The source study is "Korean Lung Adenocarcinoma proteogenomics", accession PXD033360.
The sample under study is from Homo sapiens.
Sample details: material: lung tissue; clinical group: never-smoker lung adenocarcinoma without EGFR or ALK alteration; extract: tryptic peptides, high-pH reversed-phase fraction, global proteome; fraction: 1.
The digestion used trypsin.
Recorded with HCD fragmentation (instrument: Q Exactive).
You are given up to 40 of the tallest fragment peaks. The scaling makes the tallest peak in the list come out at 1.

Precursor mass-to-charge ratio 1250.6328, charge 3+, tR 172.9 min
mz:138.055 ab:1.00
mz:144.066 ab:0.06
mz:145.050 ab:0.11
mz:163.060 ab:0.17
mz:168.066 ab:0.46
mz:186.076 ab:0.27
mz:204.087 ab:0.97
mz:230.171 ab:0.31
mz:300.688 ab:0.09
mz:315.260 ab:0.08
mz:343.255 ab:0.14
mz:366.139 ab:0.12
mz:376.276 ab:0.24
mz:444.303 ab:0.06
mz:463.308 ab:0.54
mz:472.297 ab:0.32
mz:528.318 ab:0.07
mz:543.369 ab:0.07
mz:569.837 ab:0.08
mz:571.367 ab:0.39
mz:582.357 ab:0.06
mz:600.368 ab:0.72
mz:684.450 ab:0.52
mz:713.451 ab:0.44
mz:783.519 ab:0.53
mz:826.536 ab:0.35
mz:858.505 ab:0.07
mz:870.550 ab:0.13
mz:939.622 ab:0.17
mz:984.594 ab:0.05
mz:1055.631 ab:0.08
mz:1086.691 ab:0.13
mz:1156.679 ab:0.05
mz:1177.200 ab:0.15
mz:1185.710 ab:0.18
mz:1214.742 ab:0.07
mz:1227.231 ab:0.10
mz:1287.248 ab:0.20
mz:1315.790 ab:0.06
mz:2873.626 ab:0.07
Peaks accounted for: HexNAc fragment oxonium at 138.055, HexNAc fragment oxonium at 144.066, HexNAc-2H2O oxonium at 168.066, HexNAc-H2O oxonium at 186.076, HexNAc oxonium at 204.087, tag ion at 230.171, y3(2+) at 300.688, a1 at 315.260, b1 at 343.255, HexHexNAc oxonium at 366.139, y1 at 376.276, a2 at 444.303, y2 at 463.308, b2 at 472.297, a3 at 543.369, b3 at 571.367, y3-H2O at 582.357, y3 at 600.368, b4 at 684.450, y4 at 713.451, b5 at 783.519, y5 at 826.536, Y1(3+) at 858.505, b6 at 870.550, y6 at 939.622, b7 at 984.594, b8 at 1055.631, y7 at 1086.691, b9 at 1156.679, Y0(2+) at 1185.710, y8 at 1214.742, Y1(2+) at 1287.248, y9 at 1315.790
Rank 1: [TMT6plex]-IEVLVSN[Glycan:HexNAc2Hex6]ATQFIILHSK[TMT6plex] as its M+1 isotope (0.90)
Calculated mass: 3747.8845 Da
Share of listed intensity explained: 92%
Protein: Endoplasmic reticulum aminopeptidase 2 (ERAP2, Q6P179)
Taxon: Homo sapiens